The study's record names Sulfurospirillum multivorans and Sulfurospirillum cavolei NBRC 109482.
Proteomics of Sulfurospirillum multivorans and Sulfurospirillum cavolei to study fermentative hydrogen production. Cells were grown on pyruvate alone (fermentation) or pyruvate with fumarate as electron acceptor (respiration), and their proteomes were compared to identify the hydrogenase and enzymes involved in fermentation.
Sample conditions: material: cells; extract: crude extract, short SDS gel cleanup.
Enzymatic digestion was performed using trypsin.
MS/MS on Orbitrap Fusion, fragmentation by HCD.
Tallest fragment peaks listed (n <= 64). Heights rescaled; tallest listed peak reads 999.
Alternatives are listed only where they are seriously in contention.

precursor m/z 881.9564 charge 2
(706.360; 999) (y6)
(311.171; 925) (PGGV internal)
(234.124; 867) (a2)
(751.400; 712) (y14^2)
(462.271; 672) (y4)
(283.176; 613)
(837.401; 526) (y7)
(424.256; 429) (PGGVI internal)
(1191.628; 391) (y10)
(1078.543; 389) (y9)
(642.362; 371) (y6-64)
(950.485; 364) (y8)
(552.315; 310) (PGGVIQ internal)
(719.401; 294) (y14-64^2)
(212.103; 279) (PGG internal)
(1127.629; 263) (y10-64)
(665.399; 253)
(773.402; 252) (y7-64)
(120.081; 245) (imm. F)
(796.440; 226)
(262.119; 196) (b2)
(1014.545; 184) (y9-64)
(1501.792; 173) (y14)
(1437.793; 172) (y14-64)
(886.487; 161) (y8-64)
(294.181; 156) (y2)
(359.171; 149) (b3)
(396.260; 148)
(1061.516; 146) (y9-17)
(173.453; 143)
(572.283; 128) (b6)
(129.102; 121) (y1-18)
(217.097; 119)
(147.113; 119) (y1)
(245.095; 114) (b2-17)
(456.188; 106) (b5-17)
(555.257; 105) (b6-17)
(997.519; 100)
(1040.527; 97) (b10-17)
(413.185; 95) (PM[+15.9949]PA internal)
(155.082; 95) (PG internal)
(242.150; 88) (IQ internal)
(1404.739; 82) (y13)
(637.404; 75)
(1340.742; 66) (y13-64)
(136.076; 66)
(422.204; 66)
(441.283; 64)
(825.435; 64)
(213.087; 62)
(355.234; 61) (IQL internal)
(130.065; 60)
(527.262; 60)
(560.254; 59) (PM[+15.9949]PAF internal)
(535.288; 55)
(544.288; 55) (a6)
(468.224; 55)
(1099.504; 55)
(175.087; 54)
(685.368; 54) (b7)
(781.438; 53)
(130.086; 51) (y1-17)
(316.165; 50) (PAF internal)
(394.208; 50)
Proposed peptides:
1) NFPGGVIQLMPM[+15.9949]PAFK - high
Mods: oxidation on M12; Elemental formula: C82H127N19O20S2; Theoretical neutral mass: 1761.8946 Da; Precursor error: +2.1 ppm; Cleavages seen: 10 of 15; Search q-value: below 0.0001; Observed mass: 1761.898 Da; Order not shown by the fragments: N1-F2, G4-V6, P11-M12, P13-A14